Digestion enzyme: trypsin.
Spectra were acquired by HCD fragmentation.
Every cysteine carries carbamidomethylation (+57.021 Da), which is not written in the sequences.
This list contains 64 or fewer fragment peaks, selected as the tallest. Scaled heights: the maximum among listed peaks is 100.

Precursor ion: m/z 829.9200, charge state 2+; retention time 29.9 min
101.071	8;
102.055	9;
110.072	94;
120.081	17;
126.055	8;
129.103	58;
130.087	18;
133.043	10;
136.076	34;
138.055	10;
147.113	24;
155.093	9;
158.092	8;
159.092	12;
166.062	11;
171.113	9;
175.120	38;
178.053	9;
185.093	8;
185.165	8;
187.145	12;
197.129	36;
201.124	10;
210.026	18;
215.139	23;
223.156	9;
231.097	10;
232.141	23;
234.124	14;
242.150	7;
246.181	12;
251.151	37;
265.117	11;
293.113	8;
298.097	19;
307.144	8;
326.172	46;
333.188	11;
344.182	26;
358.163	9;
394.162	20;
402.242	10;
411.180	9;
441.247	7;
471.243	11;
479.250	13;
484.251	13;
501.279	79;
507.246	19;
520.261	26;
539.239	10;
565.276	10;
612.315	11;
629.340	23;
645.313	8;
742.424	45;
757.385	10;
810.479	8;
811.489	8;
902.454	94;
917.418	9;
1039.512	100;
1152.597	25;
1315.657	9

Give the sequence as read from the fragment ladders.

Neutral mass 1657.825 Da (precursor m/z 829.9200, 2+).

Take water plus a proton (19.018) as the start and read the y series from the C-terminus:
y1 175.120: +156.102 = R
y2 232.141: +57.021 = G
y3 333.188: +101.047 = T
y5 501.279: +168.091 = a gap that fits A + P (order open)
y6 629.340: +128.061 = Q
y7 742.424: +113.084 = L/I
y8 902.454: +160.030 = C(+57.02)
y9 1039.512: +137.058 = H
y10 1152.597: +113.085 = L/I
y11 1315.657: +163.060 = Y
Between the last y ion and the whole peptide (MH+): 343.18 = an unresolved gap

Take a proton (1.007) as the start and read the b series from the N-terminus:
b2 215.139: +214.132 = a gap that fits L/I + T (order open)
b3 344.182: +129.043 = E
b4 507.246: +163.064 = Y
b6 757.385: +250.139 = a gap that fits H + L/I (order open)
b7 917.418: +160.033 = C(+57.02)

Combined: <214.132>EYLHCLQ<168.091>TGR. These steps give only the mass of each gap. Any L could be I.

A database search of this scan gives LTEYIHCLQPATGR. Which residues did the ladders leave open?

LT weighs 214.132, for the gap of 214.132.
PA weighs 168.090, for the gap of 168.091.
The peptide's calculated mass is 1657.825 Da.

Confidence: 99%
Assignments: immonium Q 101.071, immonium E 102.055, immonium H 110.072, immonium C(cam) 133.043, immonium Y 136.076, y1-17 158.092, y1 175.120, a2 187.145, b2-18 197.129, b2 215.139, internal-IH-28 223.156, internal-TE 231.097, y2 232.141, internal-LQ 242.150, internal-IH 251.151, internal-EY-28 265.117, internal-EY 293.113, internal-HC 298.097, b3-18 326.172, y3 333.188, b3 344.182, internal-TEY 394.162, internal-IHC 411.180, a4 479.250, y5-17 484.251, y5 501.279, b4 507.246, y9^2 520.261, internal-HCLQ 539.239, y6-17 612.315, y6 629.340, y7 742.424, b6 757.385, y8 902.454, b7 917.418, y9 1039.512, y10 1152.597, y11 1315.657